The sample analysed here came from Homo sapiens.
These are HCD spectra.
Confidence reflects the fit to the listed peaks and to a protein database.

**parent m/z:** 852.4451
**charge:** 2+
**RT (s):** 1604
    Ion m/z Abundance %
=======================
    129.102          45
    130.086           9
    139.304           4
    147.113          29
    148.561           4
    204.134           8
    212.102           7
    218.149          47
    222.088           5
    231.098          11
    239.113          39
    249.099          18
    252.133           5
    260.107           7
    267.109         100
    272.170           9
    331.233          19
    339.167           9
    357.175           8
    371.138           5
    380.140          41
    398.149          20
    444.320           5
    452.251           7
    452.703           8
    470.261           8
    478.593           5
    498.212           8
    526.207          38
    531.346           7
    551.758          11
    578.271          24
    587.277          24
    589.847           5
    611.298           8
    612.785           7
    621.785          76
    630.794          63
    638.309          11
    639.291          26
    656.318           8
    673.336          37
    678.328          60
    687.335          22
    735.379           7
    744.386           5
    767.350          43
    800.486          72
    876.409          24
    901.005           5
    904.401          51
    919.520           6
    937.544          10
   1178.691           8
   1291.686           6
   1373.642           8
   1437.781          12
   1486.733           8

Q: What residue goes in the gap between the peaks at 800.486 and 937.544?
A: The observed gap, 137.058, agrees with the residue mass of histidine (H), 137.059.

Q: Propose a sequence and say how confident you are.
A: HEMQIQHPTASLIAK
Estimated confidence: firm

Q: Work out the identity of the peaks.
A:
129.102 y1-H2O+
130.086 y1-NH3+
147.113 y1+
218.149 y2+
239.113 a2+
249.099 b2-H2O+
260.107 internal-MQ
267.109 b2+
331.233 y3+
357.175 internal-PTAS
380.140 b3-H2O+
398.149 b3+
444.320 y4+
452.703 b7++
470.261 internal-PTASL
498.212 a4+
526.207 b4+
531.346 y5+
551.758 b9++
578.271 b10-H2O++
587.277 b10++
589.847 y11++
611.298 a5+
621.785 b11-H2O++
630.794 b11++
639.291 b5+
678.328 b12-H2O++
687.335 b12++
767.350 b6+
800.486 y8+
876.409 a7+
904.401 b7+
937.544 y9+
1178.691 y11+
1437.781 y13+
1486.733 b13+

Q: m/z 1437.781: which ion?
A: The peak at m/z 1437.781 is y13+: the last 13 residues (MQIQHPTASLIAK), charge 1+.

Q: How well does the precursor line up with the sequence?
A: Compared with the calculated m/z (852.4485), the error amounts to -4.0 ppm.

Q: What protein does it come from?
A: T-complex protein 1 subunit zeta (CCT6A, P40227), residues 65 to 79.